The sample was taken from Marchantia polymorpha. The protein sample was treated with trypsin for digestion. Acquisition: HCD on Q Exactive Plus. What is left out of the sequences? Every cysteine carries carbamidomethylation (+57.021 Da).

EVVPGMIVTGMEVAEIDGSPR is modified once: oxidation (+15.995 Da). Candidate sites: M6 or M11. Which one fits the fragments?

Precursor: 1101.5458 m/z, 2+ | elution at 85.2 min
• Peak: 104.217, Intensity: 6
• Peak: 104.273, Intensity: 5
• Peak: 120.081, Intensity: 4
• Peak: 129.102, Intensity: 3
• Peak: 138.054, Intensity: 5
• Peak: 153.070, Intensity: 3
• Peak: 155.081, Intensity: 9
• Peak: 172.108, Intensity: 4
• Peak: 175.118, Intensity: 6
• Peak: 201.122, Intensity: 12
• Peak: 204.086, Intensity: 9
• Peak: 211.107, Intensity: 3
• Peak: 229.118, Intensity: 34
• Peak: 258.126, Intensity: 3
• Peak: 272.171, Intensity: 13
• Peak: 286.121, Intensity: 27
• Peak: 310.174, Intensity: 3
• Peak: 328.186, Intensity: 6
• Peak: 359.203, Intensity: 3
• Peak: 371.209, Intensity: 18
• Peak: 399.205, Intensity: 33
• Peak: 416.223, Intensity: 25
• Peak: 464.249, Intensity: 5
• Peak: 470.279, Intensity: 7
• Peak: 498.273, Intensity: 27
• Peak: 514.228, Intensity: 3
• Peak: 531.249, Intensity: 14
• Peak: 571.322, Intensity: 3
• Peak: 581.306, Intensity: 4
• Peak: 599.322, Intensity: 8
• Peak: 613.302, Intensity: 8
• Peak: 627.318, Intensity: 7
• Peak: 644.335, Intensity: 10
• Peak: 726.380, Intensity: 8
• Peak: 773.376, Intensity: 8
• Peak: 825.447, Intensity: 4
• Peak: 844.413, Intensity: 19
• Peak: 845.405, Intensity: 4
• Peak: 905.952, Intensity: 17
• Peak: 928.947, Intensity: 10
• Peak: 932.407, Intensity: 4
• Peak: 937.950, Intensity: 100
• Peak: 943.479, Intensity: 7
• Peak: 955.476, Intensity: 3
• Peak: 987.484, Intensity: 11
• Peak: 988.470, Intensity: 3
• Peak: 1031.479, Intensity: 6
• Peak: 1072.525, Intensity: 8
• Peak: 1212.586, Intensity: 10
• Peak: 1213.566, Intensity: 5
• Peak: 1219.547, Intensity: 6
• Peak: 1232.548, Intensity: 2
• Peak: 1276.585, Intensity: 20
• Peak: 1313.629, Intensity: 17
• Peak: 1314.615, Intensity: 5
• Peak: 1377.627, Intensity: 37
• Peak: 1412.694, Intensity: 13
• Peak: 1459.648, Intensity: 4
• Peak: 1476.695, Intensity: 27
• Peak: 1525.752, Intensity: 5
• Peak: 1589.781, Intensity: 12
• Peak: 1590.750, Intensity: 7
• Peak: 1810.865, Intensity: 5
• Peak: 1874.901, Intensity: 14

M11 bears the modification, and the peptide is EVVPGMIVTGM[Oxidation]EVAEIDGSPR. The ion evidence from y12 at 1276.585, y13 at 1377.627 and y14 at 1476.695 matches a modified M11 and not a modification on M6.

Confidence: almost certain
Peak annotations: 937.950: y18^2; 1377.627: y13; 229.118: b2; 399.205: int(PGMI); 1476.695: y14; 286.121: int(PGM); 498.273: int(PGMIV); 416.223: y4; 1276.585: y12; 844.413: y8; 905.952: y18-CH4SO^2; 1313.629: y13-CH4SO; 1874.901: y18; 531.249: y5; 272.171: y2; 1412.694: y14-CH4SO; 1589.781: y15; 201.122: a2; 987.484: y19^2; 1212.586: y12-CH4SO; 928.947: y18-H2O^2; 644.335: y6; 155.081: int(PG); 726.380: b7; 599.322: int(PGMIVT); 773.376: y7; 1072.525: y10; 613.302: b6; 943.479: y9; 328.186: b3; 1219.547: y11; 175.118: y1; 464.249: b5-H2O; 825.447: b8; 514.228: y5-NH3; 310.174: b3-H2O; 211.107: b2-H2O; 359.203: y3